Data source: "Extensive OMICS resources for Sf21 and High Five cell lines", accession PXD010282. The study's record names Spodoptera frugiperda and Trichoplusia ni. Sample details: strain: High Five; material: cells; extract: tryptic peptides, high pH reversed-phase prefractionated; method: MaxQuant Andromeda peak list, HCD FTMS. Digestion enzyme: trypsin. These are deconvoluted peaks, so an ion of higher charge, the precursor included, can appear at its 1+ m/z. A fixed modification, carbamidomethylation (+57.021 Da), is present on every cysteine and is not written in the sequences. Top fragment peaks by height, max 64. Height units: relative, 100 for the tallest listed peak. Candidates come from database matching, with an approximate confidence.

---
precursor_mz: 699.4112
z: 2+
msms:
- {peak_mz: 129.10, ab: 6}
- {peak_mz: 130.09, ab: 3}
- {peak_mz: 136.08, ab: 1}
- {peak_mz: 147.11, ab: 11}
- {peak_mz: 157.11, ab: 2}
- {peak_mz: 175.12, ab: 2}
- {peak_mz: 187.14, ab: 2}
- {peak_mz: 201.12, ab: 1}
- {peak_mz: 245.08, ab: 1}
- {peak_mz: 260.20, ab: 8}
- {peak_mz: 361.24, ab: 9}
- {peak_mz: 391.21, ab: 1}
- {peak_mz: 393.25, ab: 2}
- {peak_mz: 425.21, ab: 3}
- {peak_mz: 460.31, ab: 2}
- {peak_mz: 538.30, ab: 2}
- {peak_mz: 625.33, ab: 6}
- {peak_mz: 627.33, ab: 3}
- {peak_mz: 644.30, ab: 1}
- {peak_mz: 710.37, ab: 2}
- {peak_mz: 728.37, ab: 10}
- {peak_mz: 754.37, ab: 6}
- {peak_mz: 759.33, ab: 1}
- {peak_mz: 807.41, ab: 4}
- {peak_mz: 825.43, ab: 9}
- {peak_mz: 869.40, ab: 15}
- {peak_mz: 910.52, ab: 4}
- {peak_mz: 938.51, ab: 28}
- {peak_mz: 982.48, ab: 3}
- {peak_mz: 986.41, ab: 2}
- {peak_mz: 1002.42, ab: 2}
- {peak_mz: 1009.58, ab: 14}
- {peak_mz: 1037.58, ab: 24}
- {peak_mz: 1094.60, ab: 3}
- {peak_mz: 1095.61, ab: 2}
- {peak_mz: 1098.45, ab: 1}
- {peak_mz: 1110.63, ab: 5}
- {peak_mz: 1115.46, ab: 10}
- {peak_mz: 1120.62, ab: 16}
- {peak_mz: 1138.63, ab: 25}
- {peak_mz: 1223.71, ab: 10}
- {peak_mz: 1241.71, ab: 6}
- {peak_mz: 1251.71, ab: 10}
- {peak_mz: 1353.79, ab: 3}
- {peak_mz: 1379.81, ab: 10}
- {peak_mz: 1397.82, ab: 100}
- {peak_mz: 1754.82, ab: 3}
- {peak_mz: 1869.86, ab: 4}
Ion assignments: 147.11 y1 +K | 260.20 y2 +L | 361.24 y3 +T | 460.31 y4 +V | 1241.71 y11 | 627.33 b5 | 728.37 b6 +T | 825.43 b7 +P | 938.51 b8 +L | 1037.58 b9 +V | 1138.63 b10 +T | 1251.71 b11 +L | 129.10 y1-H2O | 130.09 y1-NH3 | 1223.71 y11-H2O | 710.37 b6-H2O | 807.41 b7-H2O | 1120.62 b10-H2O | 910.52 a8 | 1009.58 a9 | 1110.63 a10 | 1397.82 p | 201.12 internal VT
Assignment: RPPFETPLVTLK
Conf.: near certain, 99%
PTMs: none
Molecular formula: C66H108N16O17
Theoretical neutral mass: 1396.8078 Da
Precursor error: +0.0 ppm
Backbone bonds with an ion: 8 of 11
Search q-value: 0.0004
Protein: Cysteine and histidine-rich domain-containing protein (LOC113497396, A0A7E5VX96)
Residues: 105-116